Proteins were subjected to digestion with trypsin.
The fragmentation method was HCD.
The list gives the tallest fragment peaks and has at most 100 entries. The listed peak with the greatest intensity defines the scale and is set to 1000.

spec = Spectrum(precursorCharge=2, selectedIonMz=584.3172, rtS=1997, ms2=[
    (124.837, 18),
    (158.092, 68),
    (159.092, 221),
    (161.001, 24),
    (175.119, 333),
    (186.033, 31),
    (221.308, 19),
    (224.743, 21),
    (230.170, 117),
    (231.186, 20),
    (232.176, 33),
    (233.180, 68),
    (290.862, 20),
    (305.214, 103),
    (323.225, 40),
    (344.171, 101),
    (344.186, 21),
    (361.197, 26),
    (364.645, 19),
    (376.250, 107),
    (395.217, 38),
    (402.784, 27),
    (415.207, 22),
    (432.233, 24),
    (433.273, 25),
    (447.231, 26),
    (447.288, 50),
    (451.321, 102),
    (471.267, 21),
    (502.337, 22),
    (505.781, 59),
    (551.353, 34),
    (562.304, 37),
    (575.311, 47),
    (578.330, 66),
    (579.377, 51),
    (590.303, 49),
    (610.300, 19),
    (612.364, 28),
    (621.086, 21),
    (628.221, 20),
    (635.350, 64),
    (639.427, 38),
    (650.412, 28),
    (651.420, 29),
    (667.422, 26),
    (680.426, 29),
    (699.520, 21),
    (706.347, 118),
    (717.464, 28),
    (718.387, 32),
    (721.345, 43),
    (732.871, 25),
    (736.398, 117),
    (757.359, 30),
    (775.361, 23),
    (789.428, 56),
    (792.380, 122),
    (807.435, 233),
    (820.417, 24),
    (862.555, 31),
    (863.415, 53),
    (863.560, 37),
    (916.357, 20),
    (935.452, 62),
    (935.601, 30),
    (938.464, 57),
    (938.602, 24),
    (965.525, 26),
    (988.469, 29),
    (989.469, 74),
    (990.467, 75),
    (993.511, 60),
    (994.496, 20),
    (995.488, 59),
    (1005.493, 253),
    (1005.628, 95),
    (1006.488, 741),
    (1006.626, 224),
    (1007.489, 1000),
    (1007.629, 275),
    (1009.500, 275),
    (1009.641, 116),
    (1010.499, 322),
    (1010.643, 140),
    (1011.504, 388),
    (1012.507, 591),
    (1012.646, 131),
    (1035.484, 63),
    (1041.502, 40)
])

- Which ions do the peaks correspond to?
  175.119: y1 | 361.197: y2 | 432.233: y3 | 590.303: y5 | 721.345: y6 | 792.380: y7 | 376.250: b1 | 447.288: b2 | 578.330: b3 | 635.350: b4 | 736.398: b5 | 807.435: b6 | 993.511: b7 | 158.092: y1-NH3 | 344.171: y2-NH3 | 415.207: y3-NH3 | 775.361: y7-NH3 | 718.387: b5-H2O | 789.428: b6-H2O | 965.525: a7 | 575.311: precursor-H2O^2+ | 159.092: Imm-W | 305.214: whole tag

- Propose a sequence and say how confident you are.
  (+304.21)-AAMGTAWR
Certainty: confident, 99%